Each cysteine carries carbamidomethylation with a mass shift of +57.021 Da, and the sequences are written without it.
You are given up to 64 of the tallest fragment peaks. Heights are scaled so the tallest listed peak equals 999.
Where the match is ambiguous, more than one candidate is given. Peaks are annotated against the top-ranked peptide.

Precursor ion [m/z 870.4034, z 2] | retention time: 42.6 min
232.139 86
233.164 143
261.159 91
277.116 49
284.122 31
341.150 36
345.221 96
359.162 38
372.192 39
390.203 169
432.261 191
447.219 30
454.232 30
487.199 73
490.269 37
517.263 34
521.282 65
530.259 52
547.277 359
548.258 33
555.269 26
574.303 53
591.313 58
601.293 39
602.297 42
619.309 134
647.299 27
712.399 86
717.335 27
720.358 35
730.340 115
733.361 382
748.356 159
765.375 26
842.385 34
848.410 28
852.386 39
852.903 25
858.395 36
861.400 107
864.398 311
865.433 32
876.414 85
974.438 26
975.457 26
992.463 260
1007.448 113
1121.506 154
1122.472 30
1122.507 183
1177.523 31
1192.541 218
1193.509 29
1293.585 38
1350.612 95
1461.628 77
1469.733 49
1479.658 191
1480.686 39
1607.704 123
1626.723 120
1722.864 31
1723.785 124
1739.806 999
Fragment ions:
m/z 232.139: y2
m/z 345.221: y3
m/z 432.261: y4
m/z 547.277: y5
m/z 733.361: y6
m/z 864.398: y7
m/z 992.463: y8
m/z 1121.506: y9
m/z 1192.541: y10
m/z 1293.585: y11
m/z 647.299: y11^2+
m/z 1350.612: y12
m/z 1479.658: y13
m/z 1626.723: y14
m/z 261.159: b2
m/z 390.203: b3
m/z 447.219: b4
m/z 619.309: b6
m/z 748.356: b7
m/z 876.414: b8
m/z 1007.448: b9
m/z 1193.509: b10
m/z 974.438: y8-H2O
m/z 1461.628: y13-H2O
m/z 372.192: b3-H2O
m/z 530.259: b5-H2O
m/z 601.293: b6-H2O
m/z 730.340: b7-H2O
m/z 858.395: b8-H2O
m/z 233.164: a2
m/z 591.313: a6
m/z 720.358: a7
m/z 848.410: a8
m/z 861.400: precursor-H2O^2+
m/z 1739.806: precursor
m/z 277.116: internal-FE
m/z 1122.507: y9 iso1
Match: LFEGTAEQMWDSLGR (confidence 99%)
Elemental formula: C76H114N20O25S
Theoretical neutral mass: 1738.7985 Da
Intensity explained: 81%
Bonds covered: 13 of 14
Protein: Hydroxyacylglutathione hydrolase (gloB, A0A0H3C4Z8)
Protein's organism: Caulobacter vibrioides

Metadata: This sample is of Caulobacter vibrioides NA1000 origin. Conditions of this sample: strain: NA1000; material: whole cells. Digestion of the proteins employed trypsin. The data come from timsTOF Pro.